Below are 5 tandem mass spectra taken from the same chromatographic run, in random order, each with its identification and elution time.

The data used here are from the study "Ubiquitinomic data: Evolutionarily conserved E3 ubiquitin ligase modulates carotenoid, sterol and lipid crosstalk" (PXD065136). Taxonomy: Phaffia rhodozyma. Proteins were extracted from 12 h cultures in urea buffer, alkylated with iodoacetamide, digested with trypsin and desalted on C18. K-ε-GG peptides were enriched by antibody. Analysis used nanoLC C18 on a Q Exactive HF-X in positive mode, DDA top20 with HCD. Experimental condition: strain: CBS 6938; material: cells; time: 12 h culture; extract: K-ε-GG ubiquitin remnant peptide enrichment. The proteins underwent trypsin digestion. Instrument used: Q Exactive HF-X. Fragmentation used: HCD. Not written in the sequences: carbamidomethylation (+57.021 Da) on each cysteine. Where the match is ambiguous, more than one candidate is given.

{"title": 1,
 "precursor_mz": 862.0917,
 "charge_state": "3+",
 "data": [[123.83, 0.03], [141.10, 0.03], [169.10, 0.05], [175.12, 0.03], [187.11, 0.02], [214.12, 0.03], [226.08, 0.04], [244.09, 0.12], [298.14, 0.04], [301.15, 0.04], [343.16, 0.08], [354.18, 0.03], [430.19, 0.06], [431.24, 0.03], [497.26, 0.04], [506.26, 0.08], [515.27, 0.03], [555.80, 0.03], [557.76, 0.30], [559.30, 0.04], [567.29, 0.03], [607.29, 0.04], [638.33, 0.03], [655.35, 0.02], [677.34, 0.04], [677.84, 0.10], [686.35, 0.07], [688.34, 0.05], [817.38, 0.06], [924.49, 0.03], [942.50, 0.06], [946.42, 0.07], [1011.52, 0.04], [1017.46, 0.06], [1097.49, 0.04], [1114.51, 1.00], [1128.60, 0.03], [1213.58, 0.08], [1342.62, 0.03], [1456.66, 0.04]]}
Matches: {"QK[GG]NVASTVSVNEVPAEEEQQQR": "99%"}
What each peak is: int(PA-CO) at 141.10, int(PA) at 169.10, y1 at 175.12, int(VS) at 187.11, int(NV) at 214.12, int(NE-H2O) at 226.08, int(NE) at 244.09, int(PAE) at 298.14, int(SVN) at 301.15, int(VNE) at 343.16, b2-NH3 at 354.18, int(SVNE) at 430.19, y3 at 431.24, b9-H2O²⁺ at 506.26, b9²⁺ at 515.27, b10-H2O²⁺ at 555.80, y9²⁺ at 557.76, y4 at 559.30, b4-NH3 at 567.29, y10²⁺ at 607.29, b5-NH3 at 638.33, b5 at 655.35, b12-H2O²⁺ at 677.34, b12-NH3²⁺ at 677.84, b12²⁺ at 686.35, y5 at 688.34, y6 at 817.38, b8-H2O at 924.49, b8 at 942.50, y7 at 946.42, b9-H2O at 1011.52, y8 at 1017.46, y9-NH3 at 1097.49, y9 at 1114.51, b10 at 1128.60, y10 at 1213.58, y11 at 1342.62, y12 at 1456.66
Recorded at 48.1 min

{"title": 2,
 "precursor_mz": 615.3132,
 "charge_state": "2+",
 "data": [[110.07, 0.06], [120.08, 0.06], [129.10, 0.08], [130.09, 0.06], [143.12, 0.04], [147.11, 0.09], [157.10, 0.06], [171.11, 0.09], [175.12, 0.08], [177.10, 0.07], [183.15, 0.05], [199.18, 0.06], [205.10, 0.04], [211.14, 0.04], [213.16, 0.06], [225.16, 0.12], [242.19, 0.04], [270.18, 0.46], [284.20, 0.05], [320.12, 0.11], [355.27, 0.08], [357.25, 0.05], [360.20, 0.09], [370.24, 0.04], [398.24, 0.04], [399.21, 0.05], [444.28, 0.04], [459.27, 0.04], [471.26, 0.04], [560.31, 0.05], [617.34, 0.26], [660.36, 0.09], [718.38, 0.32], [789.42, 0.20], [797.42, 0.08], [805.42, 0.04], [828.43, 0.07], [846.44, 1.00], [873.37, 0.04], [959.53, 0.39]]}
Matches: {"GFDLHSESPLK": "99%"}
What each peak is: immonium H at 110.07, immonium F at 120.08, y1-H2O at 129.10, y1-NH3 at 130.09, y1 at 147.11, a2 at 177.10, b2 at 205.10, y2-H2O at 242.19, b3 at 320.12, y3 at 357.25, y7²⁺ at 399.21, y4 at 444.28, y6 at 660.36, y7 at 797.42, b8 at 873.37
Probably mixed in: VGILGATGTVGQR (2+, m/z 614.85): b2 at 157.10, y1 at 175.12, b3 at 270.18, y3 at 360.20, y4 at 459.27, y5 at 560.31, y6 at 617.34, y7 at 718.38, y8 at 789.42, y9 at 846.44, y10 at 959.53
Recorded at 55.4 min

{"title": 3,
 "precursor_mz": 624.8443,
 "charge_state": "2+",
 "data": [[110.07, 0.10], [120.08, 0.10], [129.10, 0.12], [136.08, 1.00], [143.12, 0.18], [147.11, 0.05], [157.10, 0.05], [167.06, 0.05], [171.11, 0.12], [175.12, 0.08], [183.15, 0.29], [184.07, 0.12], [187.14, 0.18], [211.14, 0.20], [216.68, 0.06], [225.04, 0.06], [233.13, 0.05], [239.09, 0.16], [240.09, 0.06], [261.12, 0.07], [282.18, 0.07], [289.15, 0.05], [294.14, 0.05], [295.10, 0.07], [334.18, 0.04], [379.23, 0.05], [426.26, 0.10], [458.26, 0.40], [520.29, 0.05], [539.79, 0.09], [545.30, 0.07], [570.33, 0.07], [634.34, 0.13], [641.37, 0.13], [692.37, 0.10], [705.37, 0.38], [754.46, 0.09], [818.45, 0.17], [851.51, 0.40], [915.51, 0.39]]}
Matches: {"GIYPLANVM[Oxidation]VR": "99%"}
What each peak is: immonium Y at 136.08, a2 at 143.12, b2 at 171.11, y1 at 175.12, int(PL-CO) at 183.15, int(PL) at 211.14, int(YP-CO) at 233.13, int(YP) at 261.12, int(PLA) at 282.18, b3 at 334.18, y8-CH4SO²⁺ at 426.26, y8²⁺ at 458.26, y4 at 520.29, y9²⁺ at 539.79, y5-CH4SO at 570.33, y5 at 634.34, y6-CH4SO at 641.37, y6 at 705.37, y7-CH4SO at 754.46, y7 at 818.45, y8-CH4SO at 851.51, y8 at 915.51
Recorded at 75.5 min

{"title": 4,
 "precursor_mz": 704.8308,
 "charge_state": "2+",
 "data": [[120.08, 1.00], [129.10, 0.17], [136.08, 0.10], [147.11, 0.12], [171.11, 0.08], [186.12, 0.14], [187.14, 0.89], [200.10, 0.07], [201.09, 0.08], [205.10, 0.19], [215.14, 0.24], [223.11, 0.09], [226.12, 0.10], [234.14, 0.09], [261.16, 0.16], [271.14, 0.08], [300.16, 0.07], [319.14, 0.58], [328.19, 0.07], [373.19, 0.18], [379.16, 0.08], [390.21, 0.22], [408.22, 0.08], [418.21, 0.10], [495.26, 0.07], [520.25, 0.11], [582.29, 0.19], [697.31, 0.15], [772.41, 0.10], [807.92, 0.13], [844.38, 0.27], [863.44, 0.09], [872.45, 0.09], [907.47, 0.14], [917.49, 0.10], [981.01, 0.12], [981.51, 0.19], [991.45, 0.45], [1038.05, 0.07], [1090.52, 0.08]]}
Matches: {"FGNVFFDSSFNK": "99%"}
What each peak is: immonium F at 120.08, y1-H2O at 129.10, y1 at 147.11, b2 at 205.10, y2 at 261.16, int(GNV) at 271.14, b3 at 319.14, y3-H2O at 390.21, y3 at 408.22, b4 at 418.21, y4 at 495.26, y5 at 582.29, y6 at 697.31, y7 at 844.38, y8 at 991.45, y9 at 1090.52
Recorded at 85.1 min

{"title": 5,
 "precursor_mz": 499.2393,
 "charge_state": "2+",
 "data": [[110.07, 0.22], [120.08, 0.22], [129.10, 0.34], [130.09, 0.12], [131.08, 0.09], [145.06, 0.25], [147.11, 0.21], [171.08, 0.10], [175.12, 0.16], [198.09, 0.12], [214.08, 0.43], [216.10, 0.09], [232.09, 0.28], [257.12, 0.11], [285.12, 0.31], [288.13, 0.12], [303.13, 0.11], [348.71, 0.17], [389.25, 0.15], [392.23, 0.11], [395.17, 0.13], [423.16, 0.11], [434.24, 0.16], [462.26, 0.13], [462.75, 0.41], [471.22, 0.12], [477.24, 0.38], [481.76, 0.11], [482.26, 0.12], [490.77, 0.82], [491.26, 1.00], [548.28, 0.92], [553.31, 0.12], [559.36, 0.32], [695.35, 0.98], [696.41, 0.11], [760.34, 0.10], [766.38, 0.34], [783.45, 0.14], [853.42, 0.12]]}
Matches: {"SGSAFANTSR": "99%"}
What each peak is: immonium F at 120.08, b2 at 145.06, y1 at 175.12, int(NT-H2O) at 198.09, b3-H2O at 214.08, int(NT) at 216.10, b3 at 232.09, b4-H2O at 285.12, b4 at 303.13, y4 at 477.24, y5 at 548.28, y6 at 695.35, y7 at 766.38, y8 at 853.42
Recorded at 15.1 min